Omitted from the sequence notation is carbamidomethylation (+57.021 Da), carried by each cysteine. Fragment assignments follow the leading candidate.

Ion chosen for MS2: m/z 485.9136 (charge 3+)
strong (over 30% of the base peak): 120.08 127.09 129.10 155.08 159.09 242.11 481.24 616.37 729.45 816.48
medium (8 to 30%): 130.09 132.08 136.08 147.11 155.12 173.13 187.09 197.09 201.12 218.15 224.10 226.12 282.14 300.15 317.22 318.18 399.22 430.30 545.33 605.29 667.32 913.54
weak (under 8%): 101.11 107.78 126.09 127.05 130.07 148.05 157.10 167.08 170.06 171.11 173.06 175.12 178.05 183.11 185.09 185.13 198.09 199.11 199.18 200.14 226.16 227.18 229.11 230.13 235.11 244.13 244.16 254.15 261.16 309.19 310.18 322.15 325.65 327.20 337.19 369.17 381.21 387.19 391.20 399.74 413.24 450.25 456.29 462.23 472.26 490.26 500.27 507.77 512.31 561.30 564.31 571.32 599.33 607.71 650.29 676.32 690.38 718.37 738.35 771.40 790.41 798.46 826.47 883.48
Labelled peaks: y1 = 147.11, y2 = 261.16, y3 = 318.18, y4 = 481.24, y5 = 667.32, y6 = 738.35, b3 = 391.20, b4 = 490.26, b5 = 605.29, b6 = 718.37, y1-H2O = 129.10, y1-NH3 = 130.09, y2-NH3 = 244.13, y5-NH3 = 650.29, y5-NH3++ = 325.65, b4-H2O = 472.26, b7-H2O = 771.40, a2 = 235.11, a6 = 690.38, internal-DIA = 300.15, internal-VDIA = 399.22, imm K = 101.11, imm F = 120.08, imm Y = 136.08, imm W = 159.09
Putative peptide: FDKVDIAWYGNK
Confidence: 0.99
Modified residues: none
Chemical formula: C69H98N16O19
Cleavages seen: 9 of 11
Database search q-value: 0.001
Neutral mass: 1454.719 Da
Order taken from the database: F1-K3

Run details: The proteins had been digested by trypsin. Analysis was carried out on Orbitrap Fusion. Charge deconvolution was applied to those fragments whose charge was readable.